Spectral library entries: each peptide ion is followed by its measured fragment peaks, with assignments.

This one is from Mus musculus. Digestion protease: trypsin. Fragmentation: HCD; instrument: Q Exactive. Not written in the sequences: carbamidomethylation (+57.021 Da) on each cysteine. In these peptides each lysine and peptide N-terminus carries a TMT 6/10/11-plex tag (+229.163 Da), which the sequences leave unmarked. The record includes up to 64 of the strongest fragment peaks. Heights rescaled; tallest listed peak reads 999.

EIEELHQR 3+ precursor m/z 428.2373
102.056 387 immonium E
110.072 999 immonium H
112.088 76 immonium R-NH3
114.092 122
116.071 72
142.087 74
144.102 127
146.081 87
154.061 26
155.093 45
158.093 58 y1-NH3
158.118 590
160.134 47
170.118 124
172.134 41
173.150 25
175.119 441 y1
184.097 26
184.134 78
186.076 63
188.128 462
200.128 41
202.144 55
203.103 62
210.088 150
215.139 40
216.934 135
220.622 407 y3++
230.171 405 whole tag
238.083 136
249.099 74
251.151 95 int. LH
252.098 42
266.126 93 int. HQ
268.141 48
269.124 45
277.666 25
285.167 51 y2-H2O
286.152 165 y2-NH3
303.178 410 y2
314.184 101
331.218 207 a1
345.167 26
359.029 41
359.213 673 b1
367.230 90
368.903 89
375.250 140
376.275 117
390.075 99
405.200 69
423.210 56 y3-NH3
440.237 436 y3
442.703 58
444.302 155 a2
472.298 440 b2
505.318 79
553.323 117 y4
573.346 98 a3
601.340 521 b3
618.403 80
682.362 92 y5
702.388 120 a4
730.383 277 b4
Confidence in the match: near certain

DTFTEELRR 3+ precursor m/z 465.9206
102.056 262 immonium E
112.087 265 immonium R-NH3
114.092 52
115.087 107
116.071 95
120.081 946 immonium F
156.113 47
157.109 90 y1-H2O
158.045 57
158.093 98 y1-NH3
158.118 44
175.119 999 y1
188.160 48
197.129 47
203.103 43 int. TE-CO
214.143 50 y3-NH3++
221.129 168 int. TF-CO
222.656 546 y3++
230.171 256 whole tag
231.098 65 int. TE
241.082 46
248.648 72
249.124 61 int. TF
253.166 147
254.160 51
270.193 45 int. LR
271.188 42
273.213 67
278.172 79 y4-H2O++
287.178 169 y4++
288.203 154
314.195 89 y2-NH3
345.197 403 b1
384.273 50
399.236 48 int. ELR
402.220 156 y6++
413.713 57
417.247 45
418.251 243 a2
427.278 161 y3-NH3
428.234 77 b2-H2O
444.304 61 y3
446.245 731 b2
451.243 42
475.757 48 y7++
513.317 62
521.291 45
526.281 173 y8++
549.287 77
556.320 167 y4-NH3
565.320 171 a3
575.302 57 b3-H2O
593.314 338 b3
619.815 46
620.321 97
650.332 68
676.351 137 b4-H2O
685.364 82 y5-NH3
694.362 120 b4
743.405 60
786.411 104 y6-NH3
795.407 46 a5
823.406 127 b5
952.449 113 b6
Confidence in the match: near certain

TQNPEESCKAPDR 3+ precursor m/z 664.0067
116.071 64
142.086 98
144.102 99
146.081 36
158.118 999
160.097 47
170.118 66
172.133 57
175.119 315 y1
184.133 100
186.076 228
188.128 579
200.128 85
202.144 123
206.102 37
206.139 41
218.139 138
230.139 69
230.170 226 whole tag
244.154 116
262.165 179
273.181 41
274.165 51
302.196 36
303.223 45 a1
317.171 106
319.186 33
319.222 48
329.171 145
329.207 60
331.219 87 b1
333.202 56
345.238 50
347.218 95
357.238 35
370.172 41 y3-NH3
373.197 252
375.249 345
377.192 41
387.198 37 y3
431.276 45 a2
449.285 52
458.237 37 y4
459.276 97 b2
460.305 36
478.313 73
505.830 81
516.328 112
531.781 68 y7++
534.340 46
545.325 51 a3
562.372 94
573.319 195 b3
596.302 47 y8++
709.352 47 y10++
709.852 58 y10++ isotope
749.490 56
766.891 34 b9++
799.412 51 b5
802.413 32 b10++
908.443 77 b12++
916.945 86
917.445 112
954.622 160
Confidence in the match: near certain

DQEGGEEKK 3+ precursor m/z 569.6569
116.071 74
142.087 114
144.102 92
146.081 62
158.118 999
158.135 53
160.097 68
170.118 69
172.133 65
173.150 53
176.160 67
184.134 102
186.076 329
186.154 45
188.128 509
188.160 106
190.071 41
200.129 93
202.144 90
218.139 45
230.139 62
230.171 727 whole tag
244.155 81
259.129 51
273.213 85
317.171 75
319.187 58
321.165 45
329.171 83
333.202 84
345.198 402 b1
347.218 88
367.271 134 y2++
373.197 111
375.250 199
376.276 163 y1
377.192 77
431.793 129 y3++
445.262 53 a2
473.256 124 b2
553.336 163 y6++
563.654 42 precursor-H2O+++
563.987 56 precursor-NH3+++
574.303 58 a3
576.408 49
578.416 49
602.299 122 b3
617.855 80 y7++
673.376 117 y8-NH3++
675.352 101
681.886 146 y8++
716.340 46 b5
739.400 75
766.408 102
774.918 242
775.418 445
776.422 533
845.384 76 b6
948.536 47
950.542 61
974.427 74 b7
1392.704 94
1396.719 113
1398.717 58
Confidence in the match: near certain

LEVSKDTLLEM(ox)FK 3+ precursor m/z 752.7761
110.072 47
120.081 73 immonium F
173.149 47
175.119 43
176.160 64
186.153 67
188.160 93
230.170 999 whole tag
248.180 40
273.212 111
301.244 64
315.259 166 a1
342.129 41
343.254 229 b1
376.275 309 y1
444.301 49 a2
472.297 354 b2
478.284 107
494.333 46
523.344 243 y2
543.370 37 a3
565.344 36
565.845 611 b6++
571.366 97 b3
594.358 40
602.372 53
606.381 330 y3-CH4SO
616.368 220 b7++
651.402 91
658.912 140
672.910 276 b8++
715.453 62
717.414 38
725.773 63
729.452 145 b9++
729.953 146 b9++ isotope
731.109 43
731.442 623 precursor-CH4SO+++
735.424 186 y4-CH4SO
748.100 39
779.976 45
793.974 139 b10++
811.481 47
811.986 51
835.493 50
835.993 98
848.508 146 y5-CH4SO
861.013 58
861.518 69
882.022 68
925.537 52
926.038 66
961.591 45 y6-CH4SO
973.557 66
975.566 56
982.079 39
982.582 51
1009.087 49
1010.093 56
1017.599 70
1018.097 190
1019.101 326
1051.594 36
1062.639 105 y7-CH4SO
Confidence in the match: near certain

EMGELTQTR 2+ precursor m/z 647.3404
101.072 55 immonium Q
102.056 73 immonium E
110.072 108
112.087 94 immonium R-NH3
115.087 74
116.071 95
120.081 86
124.087 44
136.062 92
136.076 41
156.123 45
158.093 211 y1-NH3
158.118 182
173.150 55
175.119 515 y1
175.157 37
176.160 60
186.076 41
186.153 75
188.129 67
188.160 101
197.129 36
230.171 999 whole tag
259.140 78 y2-NH3
301.244 58
331.218 152 a1
344.214 45
345.198 35
349.244 36
358.229 34
359.213 214 b1
359.240 50
376.276 190
432.273 52
442.249 40
488.285 93
490.255 64 b2
497.311 34
501.577 53
517.285 56
524.304 82
527.304 35
547.276 67 b3
575.831 77
586.340 83
616.368 181
618.362 74 y5
625.826 42
649.372 65
676.318 304 b4
734.337 48
739.381 34
789.402 110 b5
804.421 50 y7
873.446 37
890.451 62 b6
915.460 38
935.465 93 y8
936.464 110 y8 isotope
1135.548 38
1136.545 72
1137.547 112
1138.549 135
1139.552 138
Confidence in the match: near certain